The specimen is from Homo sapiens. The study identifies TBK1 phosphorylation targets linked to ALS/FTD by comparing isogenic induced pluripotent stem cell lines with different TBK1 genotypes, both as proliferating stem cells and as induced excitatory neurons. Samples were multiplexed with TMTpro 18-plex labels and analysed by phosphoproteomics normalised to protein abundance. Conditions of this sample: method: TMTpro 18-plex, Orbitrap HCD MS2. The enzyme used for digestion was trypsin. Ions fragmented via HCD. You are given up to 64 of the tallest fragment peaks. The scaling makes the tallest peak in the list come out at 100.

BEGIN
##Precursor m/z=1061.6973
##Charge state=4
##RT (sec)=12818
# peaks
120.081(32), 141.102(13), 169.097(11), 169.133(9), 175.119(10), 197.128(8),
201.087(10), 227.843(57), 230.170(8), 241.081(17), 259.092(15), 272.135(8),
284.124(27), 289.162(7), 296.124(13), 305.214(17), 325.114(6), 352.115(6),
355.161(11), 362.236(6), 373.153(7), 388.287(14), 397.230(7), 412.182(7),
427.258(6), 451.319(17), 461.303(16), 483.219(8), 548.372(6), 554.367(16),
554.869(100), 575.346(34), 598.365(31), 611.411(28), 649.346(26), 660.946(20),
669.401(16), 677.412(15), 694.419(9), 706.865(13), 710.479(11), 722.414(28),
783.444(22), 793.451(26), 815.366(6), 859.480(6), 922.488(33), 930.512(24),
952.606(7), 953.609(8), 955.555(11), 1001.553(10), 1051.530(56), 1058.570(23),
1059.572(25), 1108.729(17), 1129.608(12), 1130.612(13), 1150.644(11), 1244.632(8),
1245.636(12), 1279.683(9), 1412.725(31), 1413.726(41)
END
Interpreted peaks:
1051.53,b7
1413.73,y14 M+1
575.35,b3
922.49,b6
120.08,imm. F
1412.73,y14
598.37,y5
722.41,b4
284.12,internal PAD
793.45,b5
1059.57,y10 M+1
930.51,y8
1058.57,y10
783.44,y7
241.08,internal EE-18
305.21,intact tag
461.30,b2
669.40,y6
259.09,internal EE
706.87,y14^2+
1130.61,y11 M+1
141.10,internal AP-28
1129.61,y11
1245.64,y12 M+1
169.10,internal AP
355.16,internal APAD
175.12,y1
201.09,internal AE
1001.55,y9
694.42,a4
169.13,internal PV-28
483.22,internal PADAGA
197.13,internal PV
1244.63,y12
272.14,y2-17
289.16,y2
373.15,internal PM[Oxidation]Q
412.18,internal PADAG
362.24,b1
Rank 1: [TMTpro]-GVNFAEEPM[Oxidation]QS[Phospho]DS[Phospho]EDGEEEEAAPADAGAFNAPVINR
Certainty: confident, 99%
Modifications: a TMTpro tag on the N-terminus, oxidation on M9, phosphorylation on S11 and phosphorylation on S13 | Precursor error: +0.6 ppm | Intensity explained: 62% | Bonds covered: 18 of 35 | Protein match: cAMP-dependent protein kinase type II-beta regulatory subunit (PRKAR2B, P31323) | Residues: 73-108 | Taxon: Homo sapiens